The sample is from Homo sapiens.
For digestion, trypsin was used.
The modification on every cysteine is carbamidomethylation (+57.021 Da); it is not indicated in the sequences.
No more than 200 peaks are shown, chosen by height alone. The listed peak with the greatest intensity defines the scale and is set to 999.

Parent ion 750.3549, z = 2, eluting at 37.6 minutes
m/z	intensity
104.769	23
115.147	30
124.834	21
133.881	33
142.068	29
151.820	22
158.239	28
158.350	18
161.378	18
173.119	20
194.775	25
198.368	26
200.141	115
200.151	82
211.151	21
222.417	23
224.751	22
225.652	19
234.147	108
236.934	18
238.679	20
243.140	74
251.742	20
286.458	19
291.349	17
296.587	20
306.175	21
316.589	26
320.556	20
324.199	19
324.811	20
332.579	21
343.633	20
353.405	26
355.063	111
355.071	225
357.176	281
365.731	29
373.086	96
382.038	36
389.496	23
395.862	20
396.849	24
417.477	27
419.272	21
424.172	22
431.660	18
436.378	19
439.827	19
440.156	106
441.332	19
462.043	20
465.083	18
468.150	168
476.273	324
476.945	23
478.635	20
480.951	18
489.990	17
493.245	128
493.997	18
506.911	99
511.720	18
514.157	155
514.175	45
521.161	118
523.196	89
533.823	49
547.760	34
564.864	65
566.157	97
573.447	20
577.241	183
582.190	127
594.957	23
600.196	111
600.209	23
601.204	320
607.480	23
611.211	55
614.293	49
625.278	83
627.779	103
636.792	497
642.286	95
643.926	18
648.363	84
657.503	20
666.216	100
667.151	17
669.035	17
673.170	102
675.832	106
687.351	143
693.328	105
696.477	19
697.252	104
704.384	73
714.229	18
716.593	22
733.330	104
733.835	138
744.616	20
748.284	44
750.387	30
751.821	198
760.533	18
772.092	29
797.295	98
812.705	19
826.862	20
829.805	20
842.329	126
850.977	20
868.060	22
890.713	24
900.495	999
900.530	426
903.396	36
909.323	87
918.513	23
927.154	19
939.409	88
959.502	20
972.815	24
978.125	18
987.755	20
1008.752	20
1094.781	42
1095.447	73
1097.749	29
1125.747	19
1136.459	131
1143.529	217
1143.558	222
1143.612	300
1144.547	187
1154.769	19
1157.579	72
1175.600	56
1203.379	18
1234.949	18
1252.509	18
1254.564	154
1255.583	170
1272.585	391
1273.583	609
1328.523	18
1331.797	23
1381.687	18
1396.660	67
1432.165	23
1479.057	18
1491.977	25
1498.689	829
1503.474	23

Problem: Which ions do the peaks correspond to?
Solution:
* 900.50 = y8
* 1273.58 = y10 iso1
* 636.79 = y10++
* 1272.59 = y10
* 476.27 = y4
* 357.18 = b3
* 1143.53 = y9
* 1254.56 = y10-H2O
* 687.35 = y6-NH3
* 1136.46 = b9-NH3
* 582.19 = b4-H2O
* 200.14 = a2
* 234.15 = y2
* 440.16 = int Y(+79.97)PV
* 693.33 = y11++
* 697.25 = b5
* 627.78 = y10-H2O++
* 704.38 = y6
* 600.21 = b4

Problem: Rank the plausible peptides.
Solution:
1. NIEY(+79.97)PVDLEISK | 0.99

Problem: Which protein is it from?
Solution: Ubiquitin carboxyl-terminal hydrolase 10 (USP10, Q14694), residues 703 to 714.

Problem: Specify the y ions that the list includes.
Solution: y2, y4, y6, y8, y9, y10 and y11.

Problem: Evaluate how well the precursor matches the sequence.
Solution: The error is -0.3 ppm relative to the theoretical m/z of 750.3551.

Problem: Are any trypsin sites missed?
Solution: Missed sites: 0.